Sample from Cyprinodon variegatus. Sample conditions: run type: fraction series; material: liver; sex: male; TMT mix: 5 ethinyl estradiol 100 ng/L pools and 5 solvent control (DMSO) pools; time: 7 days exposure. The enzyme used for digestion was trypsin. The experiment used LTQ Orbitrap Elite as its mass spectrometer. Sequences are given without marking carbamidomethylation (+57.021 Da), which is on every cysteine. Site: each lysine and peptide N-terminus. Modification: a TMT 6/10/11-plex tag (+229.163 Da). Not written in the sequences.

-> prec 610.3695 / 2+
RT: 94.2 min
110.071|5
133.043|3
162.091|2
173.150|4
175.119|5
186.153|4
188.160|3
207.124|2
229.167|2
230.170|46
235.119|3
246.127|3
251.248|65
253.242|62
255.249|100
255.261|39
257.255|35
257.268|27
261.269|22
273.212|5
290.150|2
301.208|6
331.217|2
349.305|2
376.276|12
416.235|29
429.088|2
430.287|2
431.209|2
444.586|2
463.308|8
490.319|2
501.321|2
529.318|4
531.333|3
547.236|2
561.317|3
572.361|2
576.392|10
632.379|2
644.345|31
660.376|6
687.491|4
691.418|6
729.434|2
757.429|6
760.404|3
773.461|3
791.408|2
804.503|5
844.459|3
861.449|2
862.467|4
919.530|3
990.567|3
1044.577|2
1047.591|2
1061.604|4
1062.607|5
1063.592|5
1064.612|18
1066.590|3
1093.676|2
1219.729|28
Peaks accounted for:
- 230.170: whole tag
- 273.212: a1
- 301.208: b1
- 376.276: y1
- 416.235: b2
- 463.308: y2
- 501.321: a3
- 529.318: b3
- 576.392: y3
- 644.345: b4
- 691.418: y4
- 729.434: a5
- 757.429: b5
- 804.503: y5
- 844.459: b6
- 919.530: y6
- 1219.729: p
Top hit: ADIDLSK, probability 99%
PTMs: only the fixed ones; Calculated mass: 1218.7225 Da; Error: +1.6 ppm; Cleavages seen: 6 of 6; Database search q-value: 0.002; Source protein: Small ribosomal subunit protein uS13 (A0A3Q2CSD2); Location: 48-54; Protein's organism: Cyprinodon variegatus; Neutral mass: 1218.724 Da; Order not shown by the fragments: none
Probable co-eluting peptide: TVTELCLR, charge 2, m/z 610.85; its peaks: y1 175.119, b2 430.287, b3 531.333, y4 561.317, b4 660.376, b5 773.461, y6 791.408